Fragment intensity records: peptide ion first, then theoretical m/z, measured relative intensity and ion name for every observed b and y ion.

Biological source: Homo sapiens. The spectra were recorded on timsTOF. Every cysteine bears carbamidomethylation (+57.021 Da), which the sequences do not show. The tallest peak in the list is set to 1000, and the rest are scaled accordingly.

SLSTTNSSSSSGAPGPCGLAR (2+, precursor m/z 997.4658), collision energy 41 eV
(359.2401,492) <y3+>
(389.2031,897) <b4+>
(416.2616,1000) <y4+>
(604.2937,428) <b6+>
(673.3450,643) <y6+>
(691.3257,659) <b7+>
(730.3665,476) <y7+>
(778.3577,810) <b8+>
(827.4193,849) <y8+>
(865.3898,428) <b9+>
(898.4564,992) <y9+>
(952.4218,286) <b10+>
(955.4778,444) <y10+>
(1039.4539,508) <b11+>
(1042.5099,294) <y11+>
(1096.4753,230) <b12+>
(1129.5419,349) <y12+>
(1167.5125,381) <b13+>
(1216.5739,294) <y13+>
(1303.6060,762) <y14+>
(1504.6809,428) <y16+>
(1605.7285,793) <y17+>

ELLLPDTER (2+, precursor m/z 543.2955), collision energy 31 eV
(243.1339,201) <b2+>
(304.1616,89) <y2+>
(356.2180,225) <b3+>
(405.2092,201) <y3+>
(469.3021,121) <b4+>
(520.2361,56) <y4+>
(617.2889,1000) <y5+>
(730.3730,461) <y6+>
(843.4570,562) <y7+>
(956.5411,74) <y8+>

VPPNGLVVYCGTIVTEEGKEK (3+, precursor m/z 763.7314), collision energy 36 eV
(410.7060,882) <y7++>
(461.2718,303) <y4+>
(465.2456,354) <b5+>
(516.7822,483) <y9++>
(567.3061,506) <y10++>
(578.3297,303) <b6+>
(595.8168,1000) <y11++>
(675.8321,753) <y12++>
(677.3981,292) <b7+>
(719.3570,388) <y6+>
(776.4665,478) <b8+>
(806.8980,410) <y14++>
(820.4047,275) <y7+>
(856.4322,888) <y15++>
(912.9742,612) <y16++>
(919.4731,444) <y8+>
(939.5298,309) <b9+>
(998.5064,371) <y18++>
(1032.5571,624) <y9+>
(1047.0328,517) <y19++>
(1133.6049,348) <y10+>
(1190.6263,270) <y11+>
(1350.6570,202) <y12+>
(1469.7821,259) <b14+>

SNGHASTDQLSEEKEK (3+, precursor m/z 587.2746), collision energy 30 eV
(259.1037,255) <b3+>
(375.1874,450) <y6++>
(385.6568,529) <b8++>
(396.1626,334) <b4+>
(404.2504,316) <y3+>
(431.7295,295) <y7++>
(449.6861,410) <b9++>
(467.1997,301) <b5+>
(495.7588,453) <y8++>
(506.2281,839) <b10++>
(533.2930,340) <y4+>
(549.7441,340) <b11++>
(553.2722,447) <y9++>
(554.2318,273) <b6+>
(603.7961,210) <y10++>
(647.3121,219) <y11++>
(655.2794,499) <b7+>
(662.3356,158) <y5+>
(682.8306,255) <y12++>
(749.3676,1000) <y6+>
(751.3601,535) <y13++>
(770.3064,535) <b8+>
(779.8708,286) <y14++>
(807.3555,216) <b15++>
(862.4517,246) <y7+>
(898.3649,535) <b9+>
(990.5102,164) <y8+>
(1011.4490,122) <b10+>
(1098.4811,125) <b11+>
(1227.5237,94) <b12+>
(1293.6168,131) <y11+>

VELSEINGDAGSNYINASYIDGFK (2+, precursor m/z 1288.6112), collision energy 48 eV
(351.2027,1000) <y3+>
(429.2344,510) <b4+>
(466.2296,714) <y4+>
(558.2770,633) <b5+>
(579.3137,1000) <y5+>
(671.3610,837) <b6+>
(742.3770,908) <y6+>
(785.4039,888) <b7+>
(829.4091,1000) <y7+>
(842.4254,479) <b8+>
(900.4462,663) <y8+>
(957.4524,571) <b9+>
(1014.4891,979) <y9+>
(1172.5430,663) <b12+>
(1290.6365,745) <y11+>
(1404.6794,551) <y12+>
(1562.7333,265) <b15+>

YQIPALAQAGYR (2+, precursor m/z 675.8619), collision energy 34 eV
(292.1292,1000) <b2+>
(405.2133,249) <b3+>
(466.2408,451) <y4+>
(594.2994,373) <y5+>
(686.3872,544) <b6+>
(778.4206,238) <y7+>
(849.4577,233) <y8+>
(946.5105,570) <y9+>
(1059.5946,171) <y10+>

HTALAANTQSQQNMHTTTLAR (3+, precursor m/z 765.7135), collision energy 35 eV
(239.1139,333) <b2+>
(310.1510,477) <b3+>
(423.2350,1000) <b4+>
(494.2722,523) <b5+>
(498.2489,697) <b10++>
(565.3093,280) <b6+>
(586.7957,826) <y10++>
(662.3832,409) <y6+>
(683.3289,894) <b13++>
(748.8492,364) <b14++>
(758.3702,788) <y13++>
(817.3786,788) <b15++>
(867.9025,591) <b16++>
(936.9527,780) <y17++>
(993.4947,651) <y18++>
(1025.4922,689) <b19++>
(1029.0133,992) <y19++>
(1079.5371,644) <y20++>
(1172.5841,333) <y10+>

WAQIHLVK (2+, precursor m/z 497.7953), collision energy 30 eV
(258.1237,604) <b2+>
(359.2653,194) <y3+>
(386.1823,273) <b3+>
(496.3242,890) <y4+>
(499.2664,216) <b4+>
(609.4083,493) <y5+>
(636.3253,154) <b5+>
(737.4669,1000) <y6+>
(749.4093,604) <b6+>
(808.5040,833) <y7+>
(848.4777,211) <b7+>

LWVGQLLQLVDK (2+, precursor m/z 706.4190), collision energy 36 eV
(262.1397,723) <y2+>
(300.1707,887) <b2+>
(361.2082,311) <y3+>
(399.2391,688) <b3+>
(456.2605,101) <b4+>
(474.2922,560) <y4+>
(584.3191,82) <b5+>
(602.3508,195) <y5+>
(697.4032,333) <b6+>
(715.4349,412) <y6+>
(810.4872,208) <b7+>
(828.5189,189) <y7+>
(938.5458,135) <b8+>
(956.5775,503) <y8+>
(1013.5990,1000) <y9+>
(1051.6299,135) <b9+>
(1112.6674,377) <y10+>
(1150.6982,123) <b10+>
(1265.7252,164) <b11+>
(1298.7467,132) <y11+>

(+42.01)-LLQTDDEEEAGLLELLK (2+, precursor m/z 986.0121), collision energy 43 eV
(269.1860,1000) <b2+>
(397.2445,281) <b3+>
(502.3235,274) <y4+>
(613.3192,287) <b5+>
(615.4076,726) <y5+>
(728.3461,335) <b6+>
(728.4916,244) <y6+>
(785.5131,512) <y7+>
(856.5502,293) <y8+>
(857.3887,524) <b7+>
(985.5928,342) <y9+>
(986.4313,378) <b8+>
(1114.6354,348) <y10+>
(1115.4739,494) <b9+>
(1186.5110,354) <b10+>
(1243.6780,262) <y11+>
(1358.7050,366) <y12+>
(1469.7006,537) <b13+>
(1574.7795,469) <y14+>

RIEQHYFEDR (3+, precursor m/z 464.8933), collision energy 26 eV
(264.1505,412) <b4++>
(270.1924,161) <b2+>
(290.1459,203) <y2+>
(332.6799,650) <b5++>
(399.2350,353) <b3+>
(414.2116,644) <b6++>
(419.1885,277) <y3+>
(433.6932,147) <y6++>
(487.7458,347) <b7++>
(527.2936,1000) <b4+>
(552.2671,288) <b8++>
(562.2438,71) <y8++>
(566.2569,771) <y4+>
(664.3525,356) <b5+>
(729.3203,407) <y5+>
(866.3792,175) <y6+>
(994.4377,147) <y7+>
(1123.4803,136) <y8+>
(1236.5643,136) <y9+>

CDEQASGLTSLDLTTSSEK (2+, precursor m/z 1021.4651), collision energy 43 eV
(363.1874,702) <y3+>
(405.1075,789) <b3+>
(450.2195,365) <y4+>
(533.1660,654) <b4+>
(551.2672,779) <y5+>
(604.2031,731) <b5+>
(652.3148,875) <y6+>
(691.2352,1000) <b6+>
(748.2567,356) <b7+>
(861.3407,442) <b8+>
(880.4258,711) <y8+>
(962.3884,404) <b9+>
(993.5099,442) <y9+>
(1049.4204,644) <b10+>
(1080.5419,548) <y10+>
(1162.5045,356) <b11+>
(1181.5896,481) <y11+>
(1294.6737,336) <y12+>
(1351.6951,596) <y13+>
(1438.7272,356) <y14+>

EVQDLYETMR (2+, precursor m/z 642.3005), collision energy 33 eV
(357.1768,1000) <b3+>
(407.2071,993) <y3+>
(472.2038,779) <b4+>
(699.3130,941) <y5+>
(812.3971,743) <y6+>
(927.4241,949) <y7+>
(1109.4819,412) <b9+>

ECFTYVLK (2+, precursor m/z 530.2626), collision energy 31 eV
(260.1969,453) <y2+>
(290.0805,540) <b2+>
(359.2653,341) <y3+>
(437.1489,315) <b3+>
(522.3286,1000) <y4+>
(538.1966,312) <b4+>
(623.3763,225) <y5+>
(701.2599,159) <b5+>
(770.4447,134) <y6+>
(930.4753,181) <y7+>